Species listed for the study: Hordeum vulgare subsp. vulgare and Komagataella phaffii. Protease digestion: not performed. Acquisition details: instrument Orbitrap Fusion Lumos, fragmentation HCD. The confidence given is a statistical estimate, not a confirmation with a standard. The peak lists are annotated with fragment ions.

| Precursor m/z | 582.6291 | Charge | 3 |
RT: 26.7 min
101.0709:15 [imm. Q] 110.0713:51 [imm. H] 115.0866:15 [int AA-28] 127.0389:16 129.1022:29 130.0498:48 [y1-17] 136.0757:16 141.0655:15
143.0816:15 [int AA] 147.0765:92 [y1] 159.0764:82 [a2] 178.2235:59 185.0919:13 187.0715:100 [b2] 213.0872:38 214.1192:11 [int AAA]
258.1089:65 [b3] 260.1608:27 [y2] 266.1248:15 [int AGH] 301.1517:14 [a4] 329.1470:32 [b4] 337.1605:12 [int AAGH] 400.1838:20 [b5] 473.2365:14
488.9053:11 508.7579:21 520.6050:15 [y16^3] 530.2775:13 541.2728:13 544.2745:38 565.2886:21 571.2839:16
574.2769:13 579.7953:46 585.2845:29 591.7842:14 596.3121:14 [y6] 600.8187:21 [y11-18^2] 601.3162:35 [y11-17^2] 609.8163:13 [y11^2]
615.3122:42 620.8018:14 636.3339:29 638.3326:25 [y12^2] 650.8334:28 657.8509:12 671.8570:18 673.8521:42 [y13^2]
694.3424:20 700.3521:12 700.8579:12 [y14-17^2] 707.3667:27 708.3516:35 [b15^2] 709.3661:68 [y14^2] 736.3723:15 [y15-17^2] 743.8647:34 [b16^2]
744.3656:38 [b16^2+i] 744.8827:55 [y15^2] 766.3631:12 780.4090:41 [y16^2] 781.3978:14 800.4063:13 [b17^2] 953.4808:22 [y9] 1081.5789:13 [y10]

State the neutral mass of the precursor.
Using (m/z − 1.00728) × 3, the mass is 1744.865 Da.

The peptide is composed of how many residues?
It contains 18 residues.

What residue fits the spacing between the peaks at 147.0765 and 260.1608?
The residue mass of leucine or isoleucine (L/I) is 113.0841, which matches the gap of 113.0843.

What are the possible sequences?
DAAAAAGHKTQQAGHAIQ, very high